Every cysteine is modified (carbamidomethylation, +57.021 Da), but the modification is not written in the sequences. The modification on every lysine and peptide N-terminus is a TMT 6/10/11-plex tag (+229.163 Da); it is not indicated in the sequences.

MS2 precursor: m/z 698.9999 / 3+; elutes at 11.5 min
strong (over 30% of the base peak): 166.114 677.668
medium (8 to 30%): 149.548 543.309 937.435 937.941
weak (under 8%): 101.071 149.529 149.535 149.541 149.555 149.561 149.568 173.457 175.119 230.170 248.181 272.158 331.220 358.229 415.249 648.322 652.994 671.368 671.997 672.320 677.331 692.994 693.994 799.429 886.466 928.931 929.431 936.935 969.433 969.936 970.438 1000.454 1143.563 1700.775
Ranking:
1. GAGQQQSQEMM[+15.9949]EVDRR, tentative
2. GAGQQQSQEM[+15.9949]MEVDRR, tentative
Protein match: Protein phosphatase 1 regulatory subunit 7 (PPP1R7, Q15435)
Residues: 6-21
Observed mass: 2093.978 Da
Marked peaks (top candidate): 101.07 Imm-Q, 166.11 y2(2+), 175.12 y1, 230.17 whole tag, 331.22 y2, 358.23 b2, 415.25 b3, 543.31 b4, 671.37 b5, 677.67 prec-CH4SO(3+), 692.99 prec-H2O(3+), 799.43 b6, 886.47 b7, 1143.56 b9, 1700.78 b14-CH4SO

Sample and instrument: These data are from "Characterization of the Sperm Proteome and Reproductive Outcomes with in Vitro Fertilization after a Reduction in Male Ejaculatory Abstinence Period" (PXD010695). The analysed material came from Homo sapiens. Recorded for this sample: material: sperm from semen; clinical group: normal. Protein digestion was performed with trypsin. Instrument: Orbitrap Fusion; fragmentation: HCD.